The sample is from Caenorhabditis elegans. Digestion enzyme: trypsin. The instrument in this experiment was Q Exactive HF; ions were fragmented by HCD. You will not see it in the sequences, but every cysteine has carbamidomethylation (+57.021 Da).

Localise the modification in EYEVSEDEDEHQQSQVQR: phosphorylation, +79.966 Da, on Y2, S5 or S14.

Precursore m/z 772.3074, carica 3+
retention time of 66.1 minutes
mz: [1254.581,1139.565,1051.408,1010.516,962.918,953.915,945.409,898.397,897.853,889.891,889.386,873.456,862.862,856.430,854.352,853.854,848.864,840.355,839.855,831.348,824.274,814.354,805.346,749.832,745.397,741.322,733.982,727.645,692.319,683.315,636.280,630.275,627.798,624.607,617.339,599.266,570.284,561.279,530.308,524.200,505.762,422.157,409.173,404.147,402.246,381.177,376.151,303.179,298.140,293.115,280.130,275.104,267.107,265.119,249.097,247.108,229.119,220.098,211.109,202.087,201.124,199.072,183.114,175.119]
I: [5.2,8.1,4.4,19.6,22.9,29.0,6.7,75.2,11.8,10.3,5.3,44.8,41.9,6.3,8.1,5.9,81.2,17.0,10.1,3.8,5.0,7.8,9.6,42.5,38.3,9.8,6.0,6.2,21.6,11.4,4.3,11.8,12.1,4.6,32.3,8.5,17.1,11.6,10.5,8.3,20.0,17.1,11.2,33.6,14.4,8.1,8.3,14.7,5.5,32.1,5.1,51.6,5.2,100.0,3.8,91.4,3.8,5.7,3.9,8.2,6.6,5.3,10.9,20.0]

Putting the modification on S5 matches b2 at 293.115, b3 at 422.157 and y14(2+) at 897.853; putting it on Y2 does not. S5 fits y6 at 745.397, y12(2+) at 749.832 and y7 at 873.456; the alternative, S14, fails to. The modification is assigned to S5: EYEVS(+79.97)EDEDEHQQSQVQR.

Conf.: confident
Fragment assignments:
175.119,y1
201.124,internal-EV-28
211.109,internal-EV-18
229.119,internal-EV
265.119,a2
267.107,internal-EH
275.104,b2-18
293.115,b2
303.179,y2
402.246,y3
404.147,b3-18
422.157,b3
505.762,y8(2+)
530.308,y4
561.279,y9-18(2+)
570.284,y9(2+)
617.339,y5
627.798,y10(2+)
683.315,y11-18(2+)
692.319,y11(2+)
741.322,y12-17(2+)
745.397,y6
749.832,y12(2+)
805.346,y13-18(2+)
814.354,y13(2+)
848.864,y14-98(2+)
856.430,y7-17
873.456,y7
897.853,y14(2+)
898.397,y15-98(2+)
962.918,y16-98(2+)
1010.516,y8
1139.565,y9
1254.581,y10